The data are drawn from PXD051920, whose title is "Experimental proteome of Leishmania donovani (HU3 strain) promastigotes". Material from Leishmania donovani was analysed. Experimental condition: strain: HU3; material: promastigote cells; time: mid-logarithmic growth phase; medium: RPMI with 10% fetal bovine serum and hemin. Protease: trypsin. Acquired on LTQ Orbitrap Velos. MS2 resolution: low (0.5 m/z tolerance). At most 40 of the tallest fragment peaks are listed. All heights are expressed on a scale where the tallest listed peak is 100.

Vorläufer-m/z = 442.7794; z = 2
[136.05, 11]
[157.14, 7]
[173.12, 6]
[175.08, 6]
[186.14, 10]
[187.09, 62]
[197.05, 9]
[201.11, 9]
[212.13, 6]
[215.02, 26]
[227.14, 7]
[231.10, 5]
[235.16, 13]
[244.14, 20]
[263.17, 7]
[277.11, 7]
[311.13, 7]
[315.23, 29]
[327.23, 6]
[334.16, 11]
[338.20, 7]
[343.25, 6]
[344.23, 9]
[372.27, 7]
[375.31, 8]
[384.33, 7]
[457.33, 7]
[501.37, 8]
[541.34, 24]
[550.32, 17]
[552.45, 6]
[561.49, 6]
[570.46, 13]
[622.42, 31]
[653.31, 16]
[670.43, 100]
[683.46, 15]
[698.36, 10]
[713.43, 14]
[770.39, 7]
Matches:
- TLQ[+0.9840]LIAPK 0.99
Molecular formula: C41H73N9O12; Calculated mass: 883.5379 Da; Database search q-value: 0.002; Taxon: Leishmania donovani; Precursor neutral mass: 883.544 Da; Order taken from the database: T1-L2, P7-K8
Ions assigned: 187.09 a2+, 197.05 b2-H2O+, 215.02 b2+ or y4++, 227.14 y2-NH3+, 244.14 y2+, 315.23 y3+, 327.23 b3-NH3+, 344.23 b3+, 457.33 b4+, 541.34 y5+, 552.45 b5-H2O+, 570.46 b5+, 653.31 y6-NH3+, 670.43 y6+